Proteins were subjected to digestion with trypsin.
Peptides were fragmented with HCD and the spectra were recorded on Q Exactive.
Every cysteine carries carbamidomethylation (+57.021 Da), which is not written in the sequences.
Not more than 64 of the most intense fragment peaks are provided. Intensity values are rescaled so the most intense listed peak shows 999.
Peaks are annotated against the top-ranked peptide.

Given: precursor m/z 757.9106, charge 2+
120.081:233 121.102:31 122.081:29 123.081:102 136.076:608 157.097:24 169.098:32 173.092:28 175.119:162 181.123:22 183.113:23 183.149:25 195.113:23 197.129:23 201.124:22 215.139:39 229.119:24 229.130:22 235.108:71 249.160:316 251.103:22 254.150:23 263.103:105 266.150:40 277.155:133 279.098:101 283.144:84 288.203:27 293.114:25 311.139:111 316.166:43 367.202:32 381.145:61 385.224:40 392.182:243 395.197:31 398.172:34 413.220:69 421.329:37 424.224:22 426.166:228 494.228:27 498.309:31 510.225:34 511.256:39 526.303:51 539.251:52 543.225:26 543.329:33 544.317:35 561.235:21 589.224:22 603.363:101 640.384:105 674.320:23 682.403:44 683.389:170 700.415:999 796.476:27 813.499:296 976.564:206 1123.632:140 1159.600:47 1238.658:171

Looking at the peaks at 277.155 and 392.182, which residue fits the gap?
It works out to 115.027, which fits aspartate (D) (residue mass 115.027).

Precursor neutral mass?
Neutral mass: 1513.807 Da; formula: (m/z − 1.00728) × 2.

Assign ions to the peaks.
immonium F 120.081 | immonium Y 136.076 | int PA 169.098 | y1 175.119 | int PP 195.113 | int DF-CO 235.108 | a2 249.160 | int YD-CO 251.103 | int DF 263.103 | int PPA 266.150 | b2 277.155 | int YD 279.098 | int FY-CO 283.144 | y2 288.203 | int FY 311.139 | int PAF 316.166 | b3 392.182 | int PPAF 413.220 | int FYL 424.224 | int YDF 426.166 | a4 511.256 | int PPAFL 526.303 | b4 539.251 | y5 603.363 | y6-NH3 683.389 | y6 700.415 | y7-NH3 796.476 | y7 813.499 | y8 976.564 | y9 1123.632 | y10 1238.658

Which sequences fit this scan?
IYDFYLPPAFLR (confidence 99%)

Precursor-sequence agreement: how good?
We calculate m/z 757.9057, so the error is +6.4 ppm.

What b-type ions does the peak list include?
b2, b3 and b4.

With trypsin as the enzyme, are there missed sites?
Missed cleavages: none.